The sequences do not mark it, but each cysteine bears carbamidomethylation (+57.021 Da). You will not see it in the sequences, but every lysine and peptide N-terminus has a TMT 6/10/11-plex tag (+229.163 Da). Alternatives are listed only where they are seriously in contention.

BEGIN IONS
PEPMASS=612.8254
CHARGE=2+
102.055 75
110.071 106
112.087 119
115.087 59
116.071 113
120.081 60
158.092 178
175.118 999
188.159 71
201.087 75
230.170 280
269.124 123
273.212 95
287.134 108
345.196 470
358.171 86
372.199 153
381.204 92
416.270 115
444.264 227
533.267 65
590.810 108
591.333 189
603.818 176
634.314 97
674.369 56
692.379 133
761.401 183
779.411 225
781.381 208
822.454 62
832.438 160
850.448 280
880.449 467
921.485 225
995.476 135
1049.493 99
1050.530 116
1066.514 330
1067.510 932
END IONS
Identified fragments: y(1) +R (175.118); y(5) (533.267); y(6) +T (634.314); y(7) +F (781.381); y(8) +V (880.449); b(1) +D (345.196); b(2) +V (444.264); b(3) +F (591.333); b(4) +T (692.379); b(5) +S (779.411); b(6) +A (850.448); b(7) +A (921.485); b(8) +E (1050.530); y(1)-NH3 (158.092); y(2)-NH3 (287.134); y(3)-NH3 (358.171); b(4)-H2O (674.369); b(5)-H2O (761.401); b(6)-H2O (832.438); a(2) (416.270); a(6) (822.454); precursor-H2O++ (603.818); int. AE (201.087); imm(E) (102.055); imm(R-NH3) (112.087); imm(F) (120.081); cleaved tag (230.170)
Rank 1: DVFTSAAER - confident
Intensity explained: 69%; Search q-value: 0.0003; Taxon: Nematostella vectensis; Precursor neutral mass: 1223.636 Da; Stretches of unproven order: none

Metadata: The specimen is from Nematostella vectensis. Conditions of this sample: material: decellularized mesoglea (extracellular matrix). Protease: trypsin. Acquisition was done on Q Exactive.